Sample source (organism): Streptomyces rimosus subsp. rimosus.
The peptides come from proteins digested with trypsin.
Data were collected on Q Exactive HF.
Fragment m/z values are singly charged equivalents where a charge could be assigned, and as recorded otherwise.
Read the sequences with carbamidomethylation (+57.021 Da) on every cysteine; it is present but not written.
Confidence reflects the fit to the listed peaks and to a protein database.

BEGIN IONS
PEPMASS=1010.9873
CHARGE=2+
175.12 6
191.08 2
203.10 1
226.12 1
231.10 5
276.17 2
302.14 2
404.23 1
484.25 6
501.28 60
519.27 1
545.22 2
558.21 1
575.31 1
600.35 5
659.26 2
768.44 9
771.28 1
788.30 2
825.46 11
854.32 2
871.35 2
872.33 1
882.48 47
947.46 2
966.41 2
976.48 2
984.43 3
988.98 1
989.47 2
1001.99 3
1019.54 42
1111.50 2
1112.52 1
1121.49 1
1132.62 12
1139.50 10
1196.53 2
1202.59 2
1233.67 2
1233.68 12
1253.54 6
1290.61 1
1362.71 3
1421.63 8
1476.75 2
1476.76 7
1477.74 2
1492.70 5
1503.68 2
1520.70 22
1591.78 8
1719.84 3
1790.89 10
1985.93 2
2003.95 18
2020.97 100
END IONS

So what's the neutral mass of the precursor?
The neutral mass is 2019.960 Da, from (m/z − 1.00728) × 2.

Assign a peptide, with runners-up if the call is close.
  TEAQDNETLHGGPAVPQTR [almost certain, 99%]

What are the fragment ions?
175.12 -> y1, 203.10 -> a2, 226.12 -> int. PQ, 231.10 -> b2, 276.17 -> y2, 302.14 -> b3, 404.23 -> y3, 484.25 -> y4-NH3, 501.28 -> y4, 545.22 -> b5, 600.35 -> y5, 659.26 -> b6, 768.44 -> y7, 771.28 -> b7-NH3, 788.30 -> b7, 825.46 -> y8, 871.35 -> b8-H2O, 872.33 -> b8-NH3, 882.48 -> y9, 984.43 -> b9-H2O, 1001.99 -> p-H2O^2, 1019.54 -> y10, 1111.50 -> a10, 1121.49 -> b10-H2O, 1132.62 -> y11, 1139.50 -> b10, 1196.53 -> b11, 1233.67 -> y12, 1253.54 -> b12, 1362.71 -> y13, 1421.63 -> b14, 1476.75 -> y14, 1477.74 -> y14 13C, 1492.70 -> a15, 1503.68 -> b15-NH3, 1520.70 -> b15, 1591.78 -> y15, 1719.84 -> y16, 1790.89 -> y17, 2020.97 -> p

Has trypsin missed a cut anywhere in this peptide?
No, none.